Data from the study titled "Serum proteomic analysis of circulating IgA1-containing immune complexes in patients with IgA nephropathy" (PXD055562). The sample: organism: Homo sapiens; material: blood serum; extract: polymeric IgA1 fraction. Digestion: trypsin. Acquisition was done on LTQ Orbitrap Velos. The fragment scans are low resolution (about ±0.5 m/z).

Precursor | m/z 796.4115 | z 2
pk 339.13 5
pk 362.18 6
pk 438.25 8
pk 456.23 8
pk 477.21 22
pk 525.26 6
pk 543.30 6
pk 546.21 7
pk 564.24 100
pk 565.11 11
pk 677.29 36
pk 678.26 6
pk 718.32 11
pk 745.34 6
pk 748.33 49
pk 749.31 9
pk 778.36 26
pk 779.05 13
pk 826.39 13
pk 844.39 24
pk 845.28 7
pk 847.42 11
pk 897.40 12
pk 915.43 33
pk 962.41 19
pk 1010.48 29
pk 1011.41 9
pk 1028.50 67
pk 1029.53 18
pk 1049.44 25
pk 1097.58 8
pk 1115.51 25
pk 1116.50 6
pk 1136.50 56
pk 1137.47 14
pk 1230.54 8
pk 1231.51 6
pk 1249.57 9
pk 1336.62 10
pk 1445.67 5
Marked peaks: 362.18: y3, 438.25: b5-H2O, 456.23: b5, 477.21: y4, 525.26: b6-H2O, 543.30: b6, 546.21: y5-H2O, 564.24: y5, 565.11: y5 iso1, 677.29: y6, 678.26: y6 iso1, 718.32: y14^2, 745.34: b8, 748.33: y7, 749.31: y7 iso1, 826.39: b9-H2O, 844.39: b9, 845.28: b9 iso1, 847.42: y8, 897.40: b10-H2O, 915.43: b10, 962.41: y9, 1010.48: b11-H2O, 1011.41: b11-H2O iso1, 1028.50: b11, 1029.53: b11 iso1, 1049.44: y10, 1097.58: b12-H2O, 1115.51: b12, 1116.50: b12 iso1, 1136.50: y11, 1137.47: y11 iso1, 1230.54: b13, 1249.57: y12, 1336.62: y13, 1445.67: b15
Match: GVVSLSSDVAISDSQK (99%)
Mods: none; Theoretical neutral mass: 1590.8101 Da; Precursor mass error: -1.0 ppm; Explained intensity: 93%; Cleavages seen: 13 of 15; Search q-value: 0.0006; Neutral mass: 1590.808 Da; Stretches of unproven order: G1-V2, S14-Q15